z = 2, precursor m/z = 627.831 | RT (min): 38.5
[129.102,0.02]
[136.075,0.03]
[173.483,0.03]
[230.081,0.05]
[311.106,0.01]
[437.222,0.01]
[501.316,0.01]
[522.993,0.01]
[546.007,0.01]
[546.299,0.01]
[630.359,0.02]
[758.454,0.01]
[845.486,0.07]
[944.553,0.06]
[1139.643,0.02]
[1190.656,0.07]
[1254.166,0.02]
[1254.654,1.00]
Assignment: YM(+15.99)VSKELRNV, 99%
PTMs: oxidation on M2 | Elemental formula: C54H91N15O17S | Matched intensity: 83% | Bond coverage: 6 of 9 | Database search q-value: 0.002 | Taxon: Homo sapiens | Measured neutral mass: 1253.647 Da | Order not shown by the fragments: L7-V10
Ion assignments:
136.075  imm Y
311.106  b2
501.316  y4
546.299  y9^2
630.359  y5
758.454  y6
845.486  y7
944.553  y8
1254.654  precursor

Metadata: Species sampled: Homo sapiens. Sample conditions: run type: fraction series; strain: SK-N-MC expressing HLA-A*02:01; material: cells; health: Ewing sarcoma; treatment: untreated; extract: HLA class I peptides (bb7.2 immunoprecipitation); fraction: 8. A protease was not used on the sample before the peptides were measured. Spectra were acquired on Orbitrap Fusion.